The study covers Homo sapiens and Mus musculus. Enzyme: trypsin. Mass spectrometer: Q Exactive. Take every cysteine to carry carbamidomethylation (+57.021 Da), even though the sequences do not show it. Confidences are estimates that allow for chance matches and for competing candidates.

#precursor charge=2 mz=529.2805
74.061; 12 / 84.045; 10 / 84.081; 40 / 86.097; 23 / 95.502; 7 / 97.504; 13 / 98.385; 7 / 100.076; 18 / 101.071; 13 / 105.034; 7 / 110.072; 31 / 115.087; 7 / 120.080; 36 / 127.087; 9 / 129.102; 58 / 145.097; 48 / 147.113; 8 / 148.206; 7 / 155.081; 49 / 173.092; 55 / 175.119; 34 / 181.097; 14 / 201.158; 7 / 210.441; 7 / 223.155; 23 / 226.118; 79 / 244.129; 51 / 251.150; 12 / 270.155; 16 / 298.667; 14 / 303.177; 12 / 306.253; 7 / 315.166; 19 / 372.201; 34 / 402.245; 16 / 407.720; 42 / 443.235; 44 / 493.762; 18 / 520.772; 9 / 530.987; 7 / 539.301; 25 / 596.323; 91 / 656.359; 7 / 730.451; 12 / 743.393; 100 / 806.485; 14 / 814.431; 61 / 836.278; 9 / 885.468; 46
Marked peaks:
743.39	y6
596.32	y5
226.12	b3-H2O
814.43	y7
173.09	b2
244.13	b3
155.08	b2-H2O
145.10	a2
885.47	y8
443.24	y8++
407.72	y7++
120.08	immonium F
372.20	y6++
175.12	y1
110.07	immonium H
539.30	y4
315.17	b4
493.76	y9++
402.25	y3
298.67	y5++
101.07	immonium Q
303.18	y2
74.06	immonium T
84.05	immonium Q-NH3
Peptide matches:
1. ATAAFGHVQR: high, 99%
Molecular formula: C46H72N16O13
Share of listed intensity explained: 73%
Bond coverage: 9 of 9
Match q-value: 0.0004
Protein: Oxygen-dependent coproporphyrinogen-III oxidase, mitochondrial (CPOX, P36551)
Protein positions: 89-98
Species: Homo sapiens
Observed mass: 1056.546 Da
Peptide ends: one end was not made by the enzyme
Order not fixed by the main ion series: none